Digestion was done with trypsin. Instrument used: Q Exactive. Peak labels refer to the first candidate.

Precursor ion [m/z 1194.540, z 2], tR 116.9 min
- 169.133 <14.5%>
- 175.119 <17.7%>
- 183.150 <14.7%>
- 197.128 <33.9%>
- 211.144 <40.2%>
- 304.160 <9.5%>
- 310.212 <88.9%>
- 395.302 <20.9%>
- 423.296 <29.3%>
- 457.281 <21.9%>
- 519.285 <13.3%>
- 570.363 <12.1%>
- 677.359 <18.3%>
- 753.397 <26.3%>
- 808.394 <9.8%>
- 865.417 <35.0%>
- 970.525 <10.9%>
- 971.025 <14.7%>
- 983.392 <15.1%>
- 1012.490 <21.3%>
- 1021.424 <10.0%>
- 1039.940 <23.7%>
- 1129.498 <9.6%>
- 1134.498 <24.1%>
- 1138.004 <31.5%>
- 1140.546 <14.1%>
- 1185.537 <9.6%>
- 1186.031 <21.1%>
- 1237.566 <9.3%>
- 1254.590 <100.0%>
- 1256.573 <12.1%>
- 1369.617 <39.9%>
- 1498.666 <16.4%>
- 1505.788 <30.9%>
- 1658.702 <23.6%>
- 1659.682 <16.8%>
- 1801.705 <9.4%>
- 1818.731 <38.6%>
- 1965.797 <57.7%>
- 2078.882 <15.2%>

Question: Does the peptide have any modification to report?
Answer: Yes, the peptide has carbamidomethylation on C6, carbamidomethylation on C7 and deamidation on N9.

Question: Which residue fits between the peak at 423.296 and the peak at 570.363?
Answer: Gap: 147.067 | Match: phenylalanine (F) | Residue mass: 147.068

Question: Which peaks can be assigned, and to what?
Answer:
175.12 → y1+
304.16 → y2+
519.29 → y4+
677.36 → y6+
808.39 → y7+
865.42 → y8+
1012.49 → y9+
1140.55 → y10+
1254.59 → y11+
1369.62 → y12+
1498.67 → y13+
1658.70 → y14+
1818.73 → y15+
1965.80 → y16+
983.39 → y16++
2078.88 → y17+
1039.94 → y17++
1138.00 → y19++
211.14 → b2+
310.21 → b3+
423.30 → b4+
570.36 → b5+
1134.50 → b9+
1237.57 → y11-NH3+
1801.71 → y15-NH3+
1129.50 → y19-NH3++
183.15 → a2+
395.30 → a4+
1185.54 → prec-H2O++
1186.03 → prec-NH3++
169.13 → int PV-CO
197.13 → int PV
457.28 → int PVIF

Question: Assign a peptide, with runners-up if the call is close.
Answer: IPVIFC(cam)C(cam)EN(deam)NQFGMGTSKER
How sure: high

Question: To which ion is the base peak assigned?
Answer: That peak, m/z 1254.590, is y11+: the last 11 residues (NQFGMGTSKER), charge 1+.

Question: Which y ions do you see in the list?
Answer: y1, y2, y4, y6, y7, y8, y9, y10, y11, y12, y13, y14, y15, y16, y17 and y19.

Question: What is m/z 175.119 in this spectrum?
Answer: The peak at m/z 175.119 comes from y1+, that is, the last residue (R), charge 1+.